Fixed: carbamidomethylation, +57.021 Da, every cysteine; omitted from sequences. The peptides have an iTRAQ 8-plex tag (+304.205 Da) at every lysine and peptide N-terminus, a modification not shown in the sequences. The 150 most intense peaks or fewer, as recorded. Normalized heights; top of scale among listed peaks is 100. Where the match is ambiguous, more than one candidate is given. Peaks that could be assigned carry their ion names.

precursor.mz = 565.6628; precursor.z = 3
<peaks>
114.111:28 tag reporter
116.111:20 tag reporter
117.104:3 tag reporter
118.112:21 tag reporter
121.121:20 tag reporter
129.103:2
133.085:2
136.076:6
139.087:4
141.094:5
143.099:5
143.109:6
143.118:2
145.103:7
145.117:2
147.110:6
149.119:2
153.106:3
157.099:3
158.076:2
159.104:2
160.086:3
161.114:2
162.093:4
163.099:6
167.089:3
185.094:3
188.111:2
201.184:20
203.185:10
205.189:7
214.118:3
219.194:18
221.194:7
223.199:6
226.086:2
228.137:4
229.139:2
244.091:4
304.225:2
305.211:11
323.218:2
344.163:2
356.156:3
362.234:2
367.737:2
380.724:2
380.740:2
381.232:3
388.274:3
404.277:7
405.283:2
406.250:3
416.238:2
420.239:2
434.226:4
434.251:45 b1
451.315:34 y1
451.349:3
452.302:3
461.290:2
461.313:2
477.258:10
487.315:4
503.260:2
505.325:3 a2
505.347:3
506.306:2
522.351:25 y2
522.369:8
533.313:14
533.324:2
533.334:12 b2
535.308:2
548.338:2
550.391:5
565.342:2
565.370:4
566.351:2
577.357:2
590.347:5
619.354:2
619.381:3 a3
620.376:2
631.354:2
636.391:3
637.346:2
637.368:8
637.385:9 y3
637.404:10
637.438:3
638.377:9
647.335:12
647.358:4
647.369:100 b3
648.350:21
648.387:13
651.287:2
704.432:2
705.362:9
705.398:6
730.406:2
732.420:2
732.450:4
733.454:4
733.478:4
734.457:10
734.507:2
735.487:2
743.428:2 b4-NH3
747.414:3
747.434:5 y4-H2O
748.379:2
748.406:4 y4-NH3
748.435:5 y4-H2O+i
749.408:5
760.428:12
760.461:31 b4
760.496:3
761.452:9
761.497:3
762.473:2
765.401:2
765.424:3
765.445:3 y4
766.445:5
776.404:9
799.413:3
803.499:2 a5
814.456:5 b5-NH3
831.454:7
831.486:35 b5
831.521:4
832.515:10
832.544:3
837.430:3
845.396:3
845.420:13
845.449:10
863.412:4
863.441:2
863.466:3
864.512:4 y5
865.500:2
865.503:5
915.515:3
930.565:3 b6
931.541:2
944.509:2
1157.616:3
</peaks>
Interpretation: EVNLAVQDAK
Certainty: confident, 99%
Other possibilities: none
Mods: only the fixed ones | Elemental formula: C60[13C]14H127N19[15N]2O23 | Intensity explained: 42% | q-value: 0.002

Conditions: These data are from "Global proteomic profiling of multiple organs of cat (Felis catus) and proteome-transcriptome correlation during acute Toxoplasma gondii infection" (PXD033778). Sample: Felis catus. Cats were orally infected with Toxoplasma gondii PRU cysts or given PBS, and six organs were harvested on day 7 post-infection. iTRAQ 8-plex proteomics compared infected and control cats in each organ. The proteins were cleaved with trypsin. Recorded on TripleTOF 5600.